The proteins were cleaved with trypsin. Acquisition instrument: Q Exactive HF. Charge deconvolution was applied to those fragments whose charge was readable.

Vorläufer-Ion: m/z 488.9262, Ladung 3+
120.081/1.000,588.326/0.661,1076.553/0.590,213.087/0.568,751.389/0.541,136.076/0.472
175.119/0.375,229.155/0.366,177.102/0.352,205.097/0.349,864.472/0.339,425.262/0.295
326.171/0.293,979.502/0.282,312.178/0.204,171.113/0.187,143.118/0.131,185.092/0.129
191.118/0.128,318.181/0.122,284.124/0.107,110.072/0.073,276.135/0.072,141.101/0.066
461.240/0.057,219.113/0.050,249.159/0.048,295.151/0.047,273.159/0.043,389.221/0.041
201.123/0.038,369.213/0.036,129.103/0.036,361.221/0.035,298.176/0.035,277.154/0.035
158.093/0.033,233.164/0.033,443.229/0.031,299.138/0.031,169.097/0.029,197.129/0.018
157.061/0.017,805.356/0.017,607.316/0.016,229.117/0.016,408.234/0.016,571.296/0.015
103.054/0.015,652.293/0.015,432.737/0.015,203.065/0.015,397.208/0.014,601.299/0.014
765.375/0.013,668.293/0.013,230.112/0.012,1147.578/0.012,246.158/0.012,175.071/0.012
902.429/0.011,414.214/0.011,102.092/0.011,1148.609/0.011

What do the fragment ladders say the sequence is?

The 3+ precursor at m/z 488.9262 corresponds to a neutral mass of 1463.757 Da.

Stepping through the y ions from the C-terminus, beginning from water plus a proton (19.018):
y1 175.119: +156.101 = R
y2 312.178: +137.059 = H
y3 425.262: +113.084 = L/I
y4 588.326: +163.064 = Y
y5 751.389: +163.063 = Y
y6 864.472: +113.083 = L/I
y7 979.502: +115.030 = D
y8 1076.553: +97.051 = P
Final y -> MH+: 388.21 = residues left unassigned

b-ion series, N-terminus onward, starting at 1.007 (a proton):
b2 171.113: +170.106 = a gap that could be A + V, or G + L/I
b3 318.181: +147.068 = F
b4 389.221: +71.040 = A
b6 601.299: +212.078 = a gap that could be D + P

Sequence with mass gaps: (170.106 Da)FAPDLYYLHR. Leu and Ile weigh the same, so both are written L.

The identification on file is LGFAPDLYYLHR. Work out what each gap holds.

The gap of 170.106 is LG, calculated 170.106.
The whole peptide comes to 1463.756 Da, against 1463.757 measured.

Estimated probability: 99%
Fragment matches: 120.081 imm(F) | 588.326 y4 | 1076.553 y8 | 213.087 internal PD | 751.389 y5 | 136.076 imm(Y) | 175.119 y1 | 177.102 internal GF-CO | 205.097 internal GF | 864.472 y6 | 425.262 y3 | 326.171 internal PDL | 979.502 y7 | 312.178 y2 | 171.113 b2 | 143.118 a2 | 185.092 internal PD-CO | 191.118 internal FA-CO | 318.181 b3 | 284.124 internal APD | 110.072 imm(H) | 276.135 internal GFA | 141.101 internal AP-CO | 219.113 internal FA | 249.159 internal LY-CO | 295.151 y2-NH3 | 389.221 b4 | 201.123 internal DL-CO | 361.221 a4 | 277.154 internal LY | 158.093 y1-NH3 | 169.097 internal AP | 229.117 internal DL | 408.234 y3-NH3 | 571.296 y4-NH3 | 652.293 internal PDLYY | 432.737 y6++ | 397.208 internal APDL | 601.299 b6 | 414.214 internal YLH